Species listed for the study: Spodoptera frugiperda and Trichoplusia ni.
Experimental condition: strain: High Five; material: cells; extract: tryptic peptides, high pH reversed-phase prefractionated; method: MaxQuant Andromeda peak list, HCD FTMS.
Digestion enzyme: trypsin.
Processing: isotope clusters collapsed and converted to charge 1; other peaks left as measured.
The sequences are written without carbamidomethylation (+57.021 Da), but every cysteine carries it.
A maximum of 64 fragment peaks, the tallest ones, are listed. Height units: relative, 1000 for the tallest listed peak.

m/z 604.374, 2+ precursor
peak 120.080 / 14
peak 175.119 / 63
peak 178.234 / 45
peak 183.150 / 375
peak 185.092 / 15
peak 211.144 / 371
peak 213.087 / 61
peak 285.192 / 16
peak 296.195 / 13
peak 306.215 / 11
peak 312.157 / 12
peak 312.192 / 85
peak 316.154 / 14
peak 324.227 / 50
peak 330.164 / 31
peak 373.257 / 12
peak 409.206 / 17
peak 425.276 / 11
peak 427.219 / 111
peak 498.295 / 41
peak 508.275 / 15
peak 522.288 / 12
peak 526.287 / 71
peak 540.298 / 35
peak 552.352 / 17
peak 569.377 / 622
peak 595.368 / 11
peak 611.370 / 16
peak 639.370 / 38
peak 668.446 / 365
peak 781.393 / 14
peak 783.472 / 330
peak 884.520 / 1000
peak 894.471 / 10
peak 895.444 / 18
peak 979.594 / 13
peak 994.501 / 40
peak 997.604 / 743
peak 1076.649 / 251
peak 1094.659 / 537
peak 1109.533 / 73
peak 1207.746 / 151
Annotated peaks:
m/z 175.119: y1 +R
m/z 373.257: y3 +VV
m/z 569.377: y5 +PV
m/z 285.192: y5^2
m/z 668.446: y6 +V
m/z 783.472: y7 +D
m/z 884.520: y8 +T
m/z 997.604: y9 +L
m/z 1094.659: y10 +P
m/z 211.144: b2 +LP
m/z 324.227: b3 +L
m/z 425.276: b4 +T
m/z 540.298: b5 +D
m/z 639.370: b6 +V
m/z 552.352: y5-17
m/z 979.594: y9-18
m/z 1076.649: y10-18
m/z 306.215: b3-18
m/z 522.288: b5-18
m/z 183.150: a2
m/z 595.368: precursor-18^2
m/z 1207.746: precursor
m/z 296.195: internal-VPV
m/z 312.157: internal-DVP
m/z 312.192: internal-PLT
m/z 330.164: internal-LTD
m/z 427.219: internal-PLTD
m/z 526.287: internal-PLTDV
Peptide candidates:
1. LPLTDVPVVVR: 0.99
Mods: none | Molecular formula: C56H98N14O15 | Intensity explained: 93% | Bond coverage: 8 of 10 | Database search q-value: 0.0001 | Protein: Glycine--tRNA ligase (LOC113494610, A0A7E5VKI3) | Species: Trichoplusia ni | Neutral mass: 1206.733 Da | Stretches of unproven order: P7-V8